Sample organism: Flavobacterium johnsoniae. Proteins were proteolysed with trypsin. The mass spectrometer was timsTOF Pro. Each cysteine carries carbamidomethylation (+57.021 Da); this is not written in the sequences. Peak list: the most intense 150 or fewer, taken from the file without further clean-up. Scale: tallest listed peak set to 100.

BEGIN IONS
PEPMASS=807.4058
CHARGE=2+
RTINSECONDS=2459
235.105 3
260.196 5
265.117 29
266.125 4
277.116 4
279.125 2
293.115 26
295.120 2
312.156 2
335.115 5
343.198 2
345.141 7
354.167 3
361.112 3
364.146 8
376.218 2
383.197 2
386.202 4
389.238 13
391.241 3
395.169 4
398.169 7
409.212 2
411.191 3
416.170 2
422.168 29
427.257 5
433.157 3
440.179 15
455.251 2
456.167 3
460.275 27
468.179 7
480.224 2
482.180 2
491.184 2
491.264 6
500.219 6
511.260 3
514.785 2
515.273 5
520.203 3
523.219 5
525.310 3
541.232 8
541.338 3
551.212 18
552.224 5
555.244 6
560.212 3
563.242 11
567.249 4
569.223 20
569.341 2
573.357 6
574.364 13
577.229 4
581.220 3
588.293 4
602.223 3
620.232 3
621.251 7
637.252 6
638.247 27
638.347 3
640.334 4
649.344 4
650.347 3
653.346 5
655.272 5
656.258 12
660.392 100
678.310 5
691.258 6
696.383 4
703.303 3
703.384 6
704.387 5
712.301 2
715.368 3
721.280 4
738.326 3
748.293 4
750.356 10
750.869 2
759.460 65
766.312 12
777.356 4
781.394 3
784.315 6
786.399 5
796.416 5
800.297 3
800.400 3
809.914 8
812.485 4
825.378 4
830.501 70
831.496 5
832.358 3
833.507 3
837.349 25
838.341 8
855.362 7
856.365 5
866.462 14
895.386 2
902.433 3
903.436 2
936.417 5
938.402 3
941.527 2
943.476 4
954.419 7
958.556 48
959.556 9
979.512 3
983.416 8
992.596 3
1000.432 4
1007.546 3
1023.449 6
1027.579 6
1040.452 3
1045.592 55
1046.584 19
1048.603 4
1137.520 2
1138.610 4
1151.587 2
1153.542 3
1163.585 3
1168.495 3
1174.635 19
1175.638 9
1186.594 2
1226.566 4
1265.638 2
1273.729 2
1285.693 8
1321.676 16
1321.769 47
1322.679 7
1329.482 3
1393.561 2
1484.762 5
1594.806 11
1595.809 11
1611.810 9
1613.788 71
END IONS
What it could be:
- EYFESQAVSLAEIK, 0.99
Calculated mass: 1612.7985 Da
Error: -0.9 ppm
Explained intensity: 56%
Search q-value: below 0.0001
Protein match: Alanine--tRNA ligase (alaS, A5FIP9)
Species: Flavobacterium johnsoniae
Neutral mass: 1612.797 Da
Assigned peaks: {"260.196": "y2", "265.117": "a2", "277.116": "internal FE", "293.115": "b2", "345.141": "internal ESQ", "386.202": "internal SQAV", "389.238": "y3", "422.168": "b3-H2O", "427.257": "internal LAEI", "440.179": "b3", "460.275": "y4", "514.785": "y10-NH3++", "541.232": "a4", "551.212": "b4-H2O", "569.223": "b4", "573.357": "y5", "638.247": "b5-H2O", "656.258": "b5", "660.392": "y6", "759.460": "y7", "766.312": "b6-H2O", "784.315": "b6", "812.485": "y8-H2O", "830.501": "y8", "837.349": "b7-H2O", "855.362": "b7", "856.365": "b7 isotope", "936.417": "b8-H2O", "941.527": "y9-NH3", "954.419": "b8", "958.556": "y9", "959.556": "y9 isotope", "1023.449": "b9-H2O", "1027.579": "y10-H2O", "1045.592": "y10", "1137.520": "b10-NH3", "1174.635": "y11", "1175.638": "y11 isotope", "1321.676": "y12", "1322.679": "y12 isotope", "1484.762": "y13"}